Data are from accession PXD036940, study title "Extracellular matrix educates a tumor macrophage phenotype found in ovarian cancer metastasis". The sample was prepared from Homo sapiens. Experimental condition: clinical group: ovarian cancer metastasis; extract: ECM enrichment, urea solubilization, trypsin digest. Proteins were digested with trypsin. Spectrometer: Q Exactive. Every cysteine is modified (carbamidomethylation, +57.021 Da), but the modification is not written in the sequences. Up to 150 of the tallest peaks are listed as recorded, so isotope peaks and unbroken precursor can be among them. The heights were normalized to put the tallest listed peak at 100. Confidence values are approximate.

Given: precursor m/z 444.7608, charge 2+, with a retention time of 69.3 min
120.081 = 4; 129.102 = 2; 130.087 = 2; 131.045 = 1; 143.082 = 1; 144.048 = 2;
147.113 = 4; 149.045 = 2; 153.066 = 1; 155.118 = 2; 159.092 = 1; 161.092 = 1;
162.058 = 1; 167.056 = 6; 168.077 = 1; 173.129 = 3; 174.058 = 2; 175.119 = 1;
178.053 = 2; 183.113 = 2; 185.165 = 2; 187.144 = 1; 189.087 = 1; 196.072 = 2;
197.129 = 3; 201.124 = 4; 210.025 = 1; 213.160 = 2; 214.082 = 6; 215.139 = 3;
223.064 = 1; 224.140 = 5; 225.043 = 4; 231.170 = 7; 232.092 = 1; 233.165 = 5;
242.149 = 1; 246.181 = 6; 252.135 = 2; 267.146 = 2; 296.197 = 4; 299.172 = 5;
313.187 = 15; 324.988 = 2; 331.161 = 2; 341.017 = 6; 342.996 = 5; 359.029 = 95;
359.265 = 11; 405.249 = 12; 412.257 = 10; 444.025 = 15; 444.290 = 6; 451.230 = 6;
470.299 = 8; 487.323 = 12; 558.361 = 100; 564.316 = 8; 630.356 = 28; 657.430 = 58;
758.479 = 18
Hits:
- (carb)-STVAQLVK, 0.85
- other, 0.15
PTMs: carbamylation on the N-terminus
Explained intensity: 52%
Backbone bonds with an ion: 7 of 7
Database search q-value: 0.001
Protein match: ATP synthase F(1) complex subunit alpha, mitochondrial (ATP5F1A, P25705)
Precursor neutral mass: 887.507 Da
Order not shown by the fragments: none
Assignments: y1 = 147.113, y2 = 246.181, y3 = 359.265, y4 = 487.323, y5 = 558.361, y6 = 657.430, y7 = 758.479, b1 = 131.045, b2 = 232.092, b3 = 331.161, y1-H2O = 129.102, y1-NH3 = 130.087, y4-NH3 = 470.299, b2-H2O = 214.082, int. TV-CO = 173.129, int. TV-H2O = 183.113, int. LV-CO = 185.165, int. TV = 201.124, int. LV = 213.160, int. QL = 242.149, int. VAQ = 299.172, int. AQL = 313.187, int. VAQL = 412.257